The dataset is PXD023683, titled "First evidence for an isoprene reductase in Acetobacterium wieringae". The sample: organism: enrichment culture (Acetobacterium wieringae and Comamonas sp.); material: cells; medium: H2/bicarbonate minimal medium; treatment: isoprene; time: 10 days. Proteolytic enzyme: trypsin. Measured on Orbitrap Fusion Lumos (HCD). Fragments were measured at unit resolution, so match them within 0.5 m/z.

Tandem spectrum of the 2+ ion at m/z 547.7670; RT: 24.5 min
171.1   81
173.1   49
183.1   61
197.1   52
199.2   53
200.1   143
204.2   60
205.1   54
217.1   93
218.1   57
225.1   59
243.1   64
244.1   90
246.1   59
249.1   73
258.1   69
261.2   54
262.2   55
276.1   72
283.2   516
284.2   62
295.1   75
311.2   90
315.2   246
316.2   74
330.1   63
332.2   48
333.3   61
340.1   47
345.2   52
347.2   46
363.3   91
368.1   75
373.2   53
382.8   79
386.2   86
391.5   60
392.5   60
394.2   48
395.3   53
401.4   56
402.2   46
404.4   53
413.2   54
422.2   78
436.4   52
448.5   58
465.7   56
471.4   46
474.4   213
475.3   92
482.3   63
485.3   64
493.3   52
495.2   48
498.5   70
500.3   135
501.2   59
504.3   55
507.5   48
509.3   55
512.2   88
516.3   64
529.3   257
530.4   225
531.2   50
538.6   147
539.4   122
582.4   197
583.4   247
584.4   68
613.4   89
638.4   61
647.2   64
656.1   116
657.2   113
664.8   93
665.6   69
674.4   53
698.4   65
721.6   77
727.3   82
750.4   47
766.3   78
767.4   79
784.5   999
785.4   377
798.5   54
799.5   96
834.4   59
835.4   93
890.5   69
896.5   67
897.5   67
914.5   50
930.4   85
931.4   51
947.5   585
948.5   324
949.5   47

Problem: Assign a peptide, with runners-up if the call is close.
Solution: FYGNLHSEK 99%

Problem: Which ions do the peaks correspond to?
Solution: 784.5 [y7] | 947.5 [y8] | 283.2 [a2] | 785.4 [y7 isotope] | 474.4 [y8++] | 538.6 [precursor-H2O++] | 500.3 [y4] | 363.3 [y3] | 311.2 [b2] | 613.4 [y5] | 930.4 [b8-H2O] | 727.3 [y6] | 767.4 [y7-NH3] | 368.1 [b3] | 276.1 [y2] | 501.2 [y4 isotope] | 345.2 [y3-H2O]